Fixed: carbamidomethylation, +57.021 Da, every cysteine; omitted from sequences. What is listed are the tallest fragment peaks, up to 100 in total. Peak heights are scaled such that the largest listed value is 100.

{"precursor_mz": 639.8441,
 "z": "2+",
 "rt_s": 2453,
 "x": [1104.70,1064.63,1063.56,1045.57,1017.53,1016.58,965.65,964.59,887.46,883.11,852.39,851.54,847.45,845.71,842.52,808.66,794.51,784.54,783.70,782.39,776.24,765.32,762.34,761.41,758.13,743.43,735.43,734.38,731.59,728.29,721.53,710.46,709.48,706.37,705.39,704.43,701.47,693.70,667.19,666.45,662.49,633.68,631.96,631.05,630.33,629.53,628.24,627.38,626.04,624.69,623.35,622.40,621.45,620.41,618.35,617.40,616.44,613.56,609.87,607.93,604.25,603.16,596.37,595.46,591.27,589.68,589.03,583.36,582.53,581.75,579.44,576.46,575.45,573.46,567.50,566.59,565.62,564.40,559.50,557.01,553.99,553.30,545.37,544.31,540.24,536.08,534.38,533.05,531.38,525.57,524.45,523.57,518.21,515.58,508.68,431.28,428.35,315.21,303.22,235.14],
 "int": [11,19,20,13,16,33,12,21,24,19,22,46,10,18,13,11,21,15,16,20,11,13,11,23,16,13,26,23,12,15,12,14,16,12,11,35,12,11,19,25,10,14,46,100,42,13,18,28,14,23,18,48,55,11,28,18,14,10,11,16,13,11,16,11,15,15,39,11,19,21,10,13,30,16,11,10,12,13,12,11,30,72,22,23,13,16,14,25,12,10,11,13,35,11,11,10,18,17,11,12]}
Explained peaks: 303.22 y3, 431.28 y4, 518.21 y5, 617.40 y6, 704.43 y7, 851.54 y8, 964.59 y9, 1063.56 y10, 315.21 b3, 428.35 b4, 575.45 b5, 662.49 b6, 761.41 b7, 1104.70 b11, 743.43 b7-H2O, 1016.58 b10-NH3, 631.05 precursor-H2O^2, 576.46 b5 M+1, 705.39 y7 M+1, 762.34 b7 M+1, 852.39 y8 M+1, 965.65 y9 M+1, 1017.53 b10-NH3 M+1
Sequence: SQVLFSVSQGAR
Confidence: high
PTMs: none; Monoisotopic mass: 1277.6728 Da; Share of listed intensity explained: 28%; Bond coverage: 9 of 11; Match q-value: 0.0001; Protein match: Chondroitin sulfate proteoglycan 4 (Cspg4, Q00657); Precursor neutral mass: 1277.674 Da; Order taken from the database: S1-Q2, G10-A11

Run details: Organism(s): Rattus norvegicus. Conditions of this sample: material: neonatal rat cardiomyocytes, membrane protein fraction. Proteolytic enzyme: trypsin. MS used: Orbitrap Fusion Lumos. The fragment scans are low resolution (about ±0.5 m/z).